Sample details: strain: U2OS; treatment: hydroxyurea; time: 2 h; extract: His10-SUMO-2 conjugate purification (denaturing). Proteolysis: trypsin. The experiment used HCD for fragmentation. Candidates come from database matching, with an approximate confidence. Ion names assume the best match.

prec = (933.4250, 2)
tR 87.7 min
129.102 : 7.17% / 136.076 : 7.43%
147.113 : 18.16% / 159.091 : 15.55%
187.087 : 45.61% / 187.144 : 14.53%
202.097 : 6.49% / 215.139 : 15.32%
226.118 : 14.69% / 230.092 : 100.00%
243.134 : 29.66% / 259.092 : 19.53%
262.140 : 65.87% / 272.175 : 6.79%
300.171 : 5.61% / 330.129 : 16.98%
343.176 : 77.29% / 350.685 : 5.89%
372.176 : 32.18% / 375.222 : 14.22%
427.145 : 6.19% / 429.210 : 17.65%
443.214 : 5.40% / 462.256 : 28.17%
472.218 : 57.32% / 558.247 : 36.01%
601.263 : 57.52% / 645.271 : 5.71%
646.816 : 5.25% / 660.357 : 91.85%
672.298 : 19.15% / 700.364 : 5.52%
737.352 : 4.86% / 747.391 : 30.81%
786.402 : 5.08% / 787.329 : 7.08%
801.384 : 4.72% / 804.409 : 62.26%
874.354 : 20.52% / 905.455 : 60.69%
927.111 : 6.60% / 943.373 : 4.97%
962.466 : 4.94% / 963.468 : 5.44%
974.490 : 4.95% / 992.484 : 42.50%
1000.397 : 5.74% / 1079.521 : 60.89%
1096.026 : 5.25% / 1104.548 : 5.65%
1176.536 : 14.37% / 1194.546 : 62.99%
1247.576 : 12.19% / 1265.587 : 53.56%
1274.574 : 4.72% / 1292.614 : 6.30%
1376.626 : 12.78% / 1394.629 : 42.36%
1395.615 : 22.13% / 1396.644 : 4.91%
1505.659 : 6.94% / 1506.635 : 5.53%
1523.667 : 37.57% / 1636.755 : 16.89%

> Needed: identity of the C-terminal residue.
Lysine, symbol K.

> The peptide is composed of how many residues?
Residue count: 17.

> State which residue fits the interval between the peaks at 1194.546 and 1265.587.
Difference 71.041, in line with alanine (A) (residue mass 71.037).

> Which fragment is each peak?
y1-H2O = 129.10; y1 = 147.11; Imm-W = 159.09; a1 = 202.10; int LE-CO = 215.14; b1 = 230.09; int LE = 243.13; int EE = 259.09; y2 = 262.14; int EEA = 330.13; b2 = 343.18; int LEE = 372.18; y3 = 375.22; int LEEA = 443.21; y4 = 462.26; b3 = 472.22; b4 = 601.26; y6 = 660.36; b5 = 672.30; y7 = 747.39; y8-H2O = 786.40; b6 = 787.33; y8 = 804.41; b7 = 874.35; y9 = 905.46; b8-H2O = 943.37; y10 = 992.48; y11 = 1079.52; y12-H2O = 1176.54; y12 = 1194.55; y13-H2O = 1247.58; y13 = 1265.59; y14-H2O = 1376.63; y14 = 1394.63; y15-H2O = 1505.66; y15-NH3 = 1506.64; y15 = 1523.67; y16 = 1636.76

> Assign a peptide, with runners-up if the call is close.
[Carbamyl]-WLEEADSSTGSPTSIDK
Chance of being right: 99%

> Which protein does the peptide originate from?
POU domain, class 3, transcription factor 3 (POU3F3, P20264), residues 383 to 399; it is shared, with other genes numbering 1.